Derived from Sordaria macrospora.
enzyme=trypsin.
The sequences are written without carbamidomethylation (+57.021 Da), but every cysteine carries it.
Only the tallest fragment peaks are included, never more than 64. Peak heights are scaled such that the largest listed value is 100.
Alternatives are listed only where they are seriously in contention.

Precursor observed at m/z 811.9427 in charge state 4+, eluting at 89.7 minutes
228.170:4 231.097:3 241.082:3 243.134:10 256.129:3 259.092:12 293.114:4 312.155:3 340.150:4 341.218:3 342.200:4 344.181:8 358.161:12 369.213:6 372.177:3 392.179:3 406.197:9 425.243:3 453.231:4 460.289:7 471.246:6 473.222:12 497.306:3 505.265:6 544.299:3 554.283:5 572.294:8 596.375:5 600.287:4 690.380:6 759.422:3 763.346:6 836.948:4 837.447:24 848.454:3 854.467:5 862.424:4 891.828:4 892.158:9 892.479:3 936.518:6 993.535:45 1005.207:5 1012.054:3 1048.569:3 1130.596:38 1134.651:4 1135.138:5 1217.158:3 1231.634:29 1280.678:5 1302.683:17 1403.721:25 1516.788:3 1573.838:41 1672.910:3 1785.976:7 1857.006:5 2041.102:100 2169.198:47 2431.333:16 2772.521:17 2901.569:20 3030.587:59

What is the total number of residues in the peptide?
A total of 30 residues.

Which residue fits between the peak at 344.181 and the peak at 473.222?
The spacing of 129.041 matches glutamate (E), whose residue mass is 129.043.

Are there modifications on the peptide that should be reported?
Nope.

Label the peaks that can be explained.
mz,ion
460.29,y4
690.38,y6 +TE
837.45,y7 +F
936.52,y8 +V
993.54,y9 +G
1130.60,y10 +H
1231.63,y11 +T
1302.68,y12 +A
1403.72,y13 +T
1516.79,y14 +L
1573.84,y15 +G
1672.91,y16 +V
836.95,y16^2
1785.98,y17 +L
1857.01,y18 +A
2041.10,y20 +PS
2169.20,y21 +K
1134.65,y22^2 +V
2431.33,y23 +Y
1280.68,y24^2 +E
891.83,y25^3 +I
2772.52,y26 +V
2901.57,y27 +E
3030.59,y28 +E
1048.57,y29^3 +L
344.18,b3 +TLE
473.22,b4 +E
572.29,b5 +V
1012.05,y20-H2O^2
554.28,b5-H2O
544.30,a5
228.17,internal VK
231.10,internal TE
241.08,internal EE-H2O
243.13,internal LE
256.13,internal PSA
259.09,internal EE
293.11,internal EY
340.15,internal EEV-H2O
341.22,internal ALVG
342.20,internal EVI
358.16,internal EEV
369.21,internal PSAL
372.18,internal LEE
392.18,internal EYV
406.20,internal IEY
471.25,internal LEEV
505.27,internal VIEY
892.16,y25^3 M+1

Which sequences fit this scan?
TLEEVIEYVKPSALVGLTATHGVFTESVVR (confidence 0.99)

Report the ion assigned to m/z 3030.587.
m/z 3030.587 is y28: the last 28 residues (EEVIEYVKPSALVGLTATHGVFTESVVR), charge 1+.

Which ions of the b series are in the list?
b3, b4 and b5.

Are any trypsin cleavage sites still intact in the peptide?
Count: 0.

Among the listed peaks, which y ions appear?
y4, y6, y7, y8, y9, y10, y11, y12, y13, y14, y15, y16, y17, y18, y20, y21, y22, y23, y24, y25, y26, y27, y28 and y29.